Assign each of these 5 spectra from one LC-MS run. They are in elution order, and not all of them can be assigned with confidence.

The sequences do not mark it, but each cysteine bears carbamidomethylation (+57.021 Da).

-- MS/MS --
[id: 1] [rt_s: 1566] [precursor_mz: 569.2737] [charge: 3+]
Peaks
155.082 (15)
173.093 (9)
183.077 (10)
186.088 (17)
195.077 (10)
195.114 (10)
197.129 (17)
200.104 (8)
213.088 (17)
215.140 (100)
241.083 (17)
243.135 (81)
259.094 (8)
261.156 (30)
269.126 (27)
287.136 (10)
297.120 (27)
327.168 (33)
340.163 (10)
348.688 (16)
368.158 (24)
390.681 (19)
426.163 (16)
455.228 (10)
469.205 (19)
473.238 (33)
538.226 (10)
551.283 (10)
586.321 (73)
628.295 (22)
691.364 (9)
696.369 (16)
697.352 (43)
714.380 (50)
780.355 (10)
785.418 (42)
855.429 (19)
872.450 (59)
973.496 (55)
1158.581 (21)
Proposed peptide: no peptide assigned

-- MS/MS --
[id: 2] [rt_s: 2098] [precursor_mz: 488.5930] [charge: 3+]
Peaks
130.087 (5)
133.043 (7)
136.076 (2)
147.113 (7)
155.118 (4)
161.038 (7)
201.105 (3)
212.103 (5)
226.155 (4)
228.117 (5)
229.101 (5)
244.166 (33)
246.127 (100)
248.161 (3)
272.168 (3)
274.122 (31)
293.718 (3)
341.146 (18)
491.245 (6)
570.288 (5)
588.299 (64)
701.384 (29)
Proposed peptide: unknown

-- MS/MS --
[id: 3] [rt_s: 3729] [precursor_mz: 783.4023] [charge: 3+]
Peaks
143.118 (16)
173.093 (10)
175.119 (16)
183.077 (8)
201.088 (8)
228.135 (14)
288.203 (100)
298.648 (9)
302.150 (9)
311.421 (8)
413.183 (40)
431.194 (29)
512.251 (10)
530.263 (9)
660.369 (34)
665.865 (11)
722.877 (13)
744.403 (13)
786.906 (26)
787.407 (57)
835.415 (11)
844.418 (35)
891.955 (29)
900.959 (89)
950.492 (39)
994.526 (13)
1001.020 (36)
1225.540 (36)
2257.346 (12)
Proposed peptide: unidentified

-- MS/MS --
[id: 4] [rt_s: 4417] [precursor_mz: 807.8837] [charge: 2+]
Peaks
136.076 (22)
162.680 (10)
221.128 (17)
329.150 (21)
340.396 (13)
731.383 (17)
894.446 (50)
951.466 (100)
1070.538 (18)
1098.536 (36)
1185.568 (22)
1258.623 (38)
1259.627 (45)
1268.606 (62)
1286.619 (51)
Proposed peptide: RPLSYGGYGFSTFY
Conf.: 90%
Chemical formula: C78H103N17O21
Error: +0.9 ppm
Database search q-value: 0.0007
Source protein: Keratin-associated protein 19-4 (Krtap19-4, Q925H7)
Peak assignments: 329.150 y2, 731.383 b7, 894.446 b8, 951.466 b9, 1098.536 b10, 1185.568 b11, 1286.619 b12, 1268.606 b12-H2O, 1070.538 a10, 1258.623 a12, 136.076 immonium Y, 1259.627 a12 M+1

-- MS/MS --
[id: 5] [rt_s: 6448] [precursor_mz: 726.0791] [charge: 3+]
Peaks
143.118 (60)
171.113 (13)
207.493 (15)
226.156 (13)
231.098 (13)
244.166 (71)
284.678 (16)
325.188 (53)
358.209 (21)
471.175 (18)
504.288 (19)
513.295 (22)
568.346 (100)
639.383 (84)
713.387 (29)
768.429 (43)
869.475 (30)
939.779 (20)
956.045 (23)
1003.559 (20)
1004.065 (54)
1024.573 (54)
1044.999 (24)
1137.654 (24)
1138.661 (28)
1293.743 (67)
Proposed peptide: no peptide assigned

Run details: Sample species: Mus musculus. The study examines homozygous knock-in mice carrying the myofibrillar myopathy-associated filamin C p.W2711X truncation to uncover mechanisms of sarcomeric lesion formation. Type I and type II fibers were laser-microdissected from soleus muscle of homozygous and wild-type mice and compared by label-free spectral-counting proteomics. Conditions of this sample: material: soleus muscle fiber sarcoplasm, laser-microdissected; extract: tryptic digest. Peptides were generated by digestion with trypsin. Run on Q Exactive.